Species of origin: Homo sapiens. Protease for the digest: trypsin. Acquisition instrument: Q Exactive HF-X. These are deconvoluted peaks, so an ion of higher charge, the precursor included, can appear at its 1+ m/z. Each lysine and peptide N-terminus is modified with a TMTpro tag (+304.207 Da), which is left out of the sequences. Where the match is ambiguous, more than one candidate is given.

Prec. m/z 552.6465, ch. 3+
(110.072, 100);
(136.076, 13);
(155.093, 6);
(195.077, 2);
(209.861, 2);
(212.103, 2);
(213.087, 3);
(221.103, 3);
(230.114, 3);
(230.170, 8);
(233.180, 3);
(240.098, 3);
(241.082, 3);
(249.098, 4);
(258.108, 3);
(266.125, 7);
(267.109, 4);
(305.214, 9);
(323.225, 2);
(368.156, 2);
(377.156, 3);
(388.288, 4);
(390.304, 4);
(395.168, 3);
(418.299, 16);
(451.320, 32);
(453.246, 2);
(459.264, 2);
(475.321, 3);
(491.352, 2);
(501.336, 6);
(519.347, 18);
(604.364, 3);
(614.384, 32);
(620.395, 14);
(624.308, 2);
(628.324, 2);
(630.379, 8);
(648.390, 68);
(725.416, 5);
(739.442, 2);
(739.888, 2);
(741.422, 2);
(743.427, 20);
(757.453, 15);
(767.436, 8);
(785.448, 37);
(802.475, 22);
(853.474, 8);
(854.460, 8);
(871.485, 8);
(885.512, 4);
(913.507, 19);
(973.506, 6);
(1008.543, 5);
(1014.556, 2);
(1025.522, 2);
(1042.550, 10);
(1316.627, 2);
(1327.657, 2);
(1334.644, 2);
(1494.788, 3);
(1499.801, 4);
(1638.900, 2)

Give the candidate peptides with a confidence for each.
LTEHQEYK
Posterior probability: 99%
Lower-ranked matches: none

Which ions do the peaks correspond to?
451.320 [y1], 614.384 [y2], 743.427 [y3], 871.485 [y4], 1008.543 [y5], 418.299 [b1], 519.347 [b2], 648.390 [b3], 785.448 [b4], 913.507 [b5], 1042.550 [b6], 725.416 [y3-H2O], 853.474 [y4-H2O], 854.460 [y4-NH3], 501.336 [b2-H2O], 630.379 [b3-H2O], 767.436 [b4-H2O], 1025.522 [b6-NH3], 390.304 [a1], 491.352 [a2], 620.395 [a3], 757.453 [a4], 885.512 [a5], 1014.556 [a6], 230.114 [int(QE-CO)], 240.098 [int(QE-H2O)], 249.098 [int(EH-H2O)], 258.108 [int(QE)], 266.125 [int(HQ)], 267.109 [int(EH)], 368.156 [int(TEH)], 377.156 [int(EHQ-H2O)], 395.168 [int(EHQ)], 110.072 [imm(H)], 136.076 [imm(Y)], 305.214 [intact tag]

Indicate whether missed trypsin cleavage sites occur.
It has none.

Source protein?
Titin (TTN, Q8WZ42), residues 24912 to 24919.